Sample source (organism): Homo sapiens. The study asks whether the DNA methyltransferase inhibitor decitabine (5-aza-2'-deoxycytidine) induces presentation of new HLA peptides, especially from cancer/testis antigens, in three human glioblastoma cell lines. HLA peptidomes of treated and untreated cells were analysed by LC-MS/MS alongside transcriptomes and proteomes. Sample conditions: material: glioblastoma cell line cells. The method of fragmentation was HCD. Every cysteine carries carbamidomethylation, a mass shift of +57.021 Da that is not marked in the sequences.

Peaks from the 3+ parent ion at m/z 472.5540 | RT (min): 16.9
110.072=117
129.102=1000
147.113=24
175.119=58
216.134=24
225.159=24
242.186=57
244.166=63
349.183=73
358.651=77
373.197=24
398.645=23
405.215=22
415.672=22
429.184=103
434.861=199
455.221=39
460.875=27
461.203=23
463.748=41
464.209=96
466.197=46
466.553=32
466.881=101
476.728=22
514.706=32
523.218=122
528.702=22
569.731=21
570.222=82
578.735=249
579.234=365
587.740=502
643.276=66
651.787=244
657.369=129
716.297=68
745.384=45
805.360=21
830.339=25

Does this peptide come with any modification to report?
None.

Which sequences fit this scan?
LKENTNHDDSSR, 0.90

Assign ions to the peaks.
ion	m/z
y10^2+	587.74
y5	579.23
y10-18^2+	578.74
y11^2+	651.79
y11^3+	434.86
y9^2+	523.22
Imm-H	110.07
prec-17^3+	466.88
y4	464.21
y6^2+	358.65
y3	349.18
y6	716.30
y11-17^2+	643.28
y1	175.12
b2	242.19
y8^2+	466.20
prec-18^3+	466.55
y9-17^2+	514.71
y7	830.34
b2-17	225.16
b8^2+	476.73
y7^2+	415.67